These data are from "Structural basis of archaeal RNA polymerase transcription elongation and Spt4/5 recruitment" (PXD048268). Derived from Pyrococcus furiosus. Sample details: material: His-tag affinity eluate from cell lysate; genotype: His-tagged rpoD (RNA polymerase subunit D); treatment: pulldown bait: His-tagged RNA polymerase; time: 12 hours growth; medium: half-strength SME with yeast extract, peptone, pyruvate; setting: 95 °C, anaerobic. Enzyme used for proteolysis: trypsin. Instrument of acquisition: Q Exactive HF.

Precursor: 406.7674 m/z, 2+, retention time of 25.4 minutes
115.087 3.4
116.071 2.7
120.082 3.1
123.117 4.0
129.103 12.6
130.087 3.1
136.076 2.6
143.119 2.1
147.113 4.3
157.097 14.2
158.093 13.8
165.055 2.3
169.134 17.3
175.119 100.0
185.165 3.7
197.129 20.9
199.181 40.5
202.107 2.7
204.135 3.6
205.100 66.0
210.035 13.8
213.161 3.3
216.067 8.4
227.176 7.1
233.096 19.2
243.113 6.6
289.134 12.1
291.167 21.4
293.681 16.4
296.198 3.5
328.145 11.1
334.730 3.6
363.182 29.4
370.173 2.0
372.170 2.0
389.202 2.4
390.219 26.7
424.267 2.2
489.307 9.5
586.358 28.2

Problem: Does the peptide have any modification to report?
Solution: No.

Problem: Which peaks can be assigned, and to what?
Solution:
147.113: y1
204.135: y2
291.167: y3
489.307: y5
586.358: y6
293.681: y6^2
227.176: b2
129.103: y1-H2O
130.087: y1-NH3
199.181: a2
296.198: internal PVV

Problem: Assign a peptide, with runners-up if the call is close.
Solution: IIPVVSGK, probability 0.99

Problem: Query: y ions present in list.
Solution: y1, y2, y3, y5 and y6.